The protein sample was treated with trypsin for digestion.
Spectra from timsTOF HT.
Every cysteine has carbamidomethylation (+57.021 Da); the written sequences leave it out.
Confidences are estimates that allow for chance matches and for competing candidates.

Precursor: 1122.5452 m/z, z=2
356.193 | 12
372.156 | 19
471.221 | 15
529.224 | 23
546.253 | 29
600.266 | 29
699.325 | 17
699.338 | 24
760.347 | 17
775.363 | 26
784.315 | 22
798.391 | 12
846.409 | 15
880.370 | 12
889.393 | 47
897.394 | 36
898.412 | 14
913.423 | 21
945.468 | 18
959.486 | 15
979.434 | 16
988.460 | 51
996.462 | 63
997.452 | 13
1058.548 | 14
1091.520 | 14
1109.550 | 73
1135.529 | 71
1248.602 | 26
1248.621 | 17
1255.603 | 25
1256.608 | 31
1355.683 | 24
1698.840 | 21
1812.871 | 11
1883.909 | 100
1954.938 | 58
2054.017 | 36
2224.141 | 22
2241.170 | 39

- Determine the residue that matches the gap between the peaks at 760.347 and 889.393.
  Gap 129.046: glutamate (E), residue mass 129.043.

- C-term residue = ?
  Glycine, written G.

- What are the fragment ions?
  546.25 (y6) | 760.35 (y8 +DV) | 889.39 (y9 +E) | 988.46 (y10 +V) | 1135.53 (y11 +F) | 1248.60 (y12 +L) | 372.16 (b3 +NQE) | 784.32 (b7) | 897.39 (b8 +L) | 996.46 (b9 +V) | 1109.55 (b10 +L) | 1256.61 (b11 +F) | 1355.68 (b12 +V) | 1698.84 (b15 +EDV) | 1812.87 (b16 +N) | 1883.91 (b17 +A) | 1954.94 (b18 +A) | 2054.02 (b19 +V) | 529.22 (y6-NH3) | 880.37 (b8-NH3) | 979.43 (b9-NH3) | 356.19 (int(VNAA))

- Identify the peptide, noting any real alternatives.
  * NQEPEDALVLFVEDVNAAVDG: 0.99